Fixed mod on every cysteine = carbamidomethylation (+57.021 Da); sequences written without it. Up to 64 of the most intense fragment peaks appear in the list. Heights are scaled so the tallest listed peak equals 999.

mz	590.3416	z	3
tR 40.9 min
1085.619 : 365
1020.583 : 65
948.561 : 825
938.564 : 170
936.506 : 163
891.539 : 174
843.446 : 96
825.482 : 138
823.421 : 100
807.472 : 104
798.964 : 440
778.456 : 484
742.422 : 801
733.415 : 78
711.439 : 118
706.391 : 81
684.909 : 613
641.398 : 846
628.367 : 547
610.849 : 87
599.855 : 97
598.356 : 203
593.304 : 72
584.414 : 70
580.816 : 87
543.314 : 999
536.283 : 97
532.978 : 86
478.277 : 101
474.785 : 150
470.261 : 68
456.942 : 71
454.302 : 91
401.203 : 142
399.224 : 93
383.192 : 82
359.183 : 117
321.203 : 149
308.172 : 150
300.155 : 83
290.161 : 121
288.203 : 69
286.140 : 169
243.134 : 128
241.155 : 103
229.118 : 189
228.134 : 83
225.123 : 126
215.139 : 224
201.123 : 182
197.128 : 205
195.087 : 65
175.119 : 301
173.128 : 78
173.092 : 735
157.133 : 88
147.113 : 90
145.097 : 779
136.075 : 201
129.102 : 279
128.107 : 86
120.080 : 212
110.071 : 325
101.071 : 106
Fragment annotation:
175.12: y1
288.20: y2
641.40: y5
321.20: y5++
778.46: y6
891.54: y7
948.56: y8
474.79: y8++
1085.62: y9
543.31: y9++
599.86: y10++
628.37: y11++
684.91: y12++
742.42: y13++
798.96: y14++
532.98: y14+++
173.09: b2
401.20: b4
733.42: y13-H2O++
825.48: y15-H2O++
383.19: b4-H2O
145.10: a2
195.09: int. HG
201.12: int. ID-CO
229.12: int. ID
286.14: int. DLG
300.16: int. AID
308.17: int. GIH
399.22: int. IDLG
110.07: Imm-H
Shortlist: {"TAIDLGIHGLHPE[+14.0157]LIR": "good"}
PTMs: methylation on E13; Calculated mass: 1767.9996 Da; Precursor mass error: +1.9 ppm; Matched intensity: 71%; Source protein: Ribonuclease Y (rny, A0A2M8TSH2); Protein positions: 298-313; Taxon: Prevotella intermedia; Precursor neutral mass: 1768.003 Da

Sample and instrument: Species sampled: Prevotella intermedia ATCC 25611 = DSM 20706. Sample details: strain: ATCC 25611; medium: brain-heart infusion and tryptic soy broth with hemin, vitamin K and cysteine; time: 24 h growth. Proteolysis was carried out with trypsin. Instrument for these spectra: Orbitrap Fusion Lumos.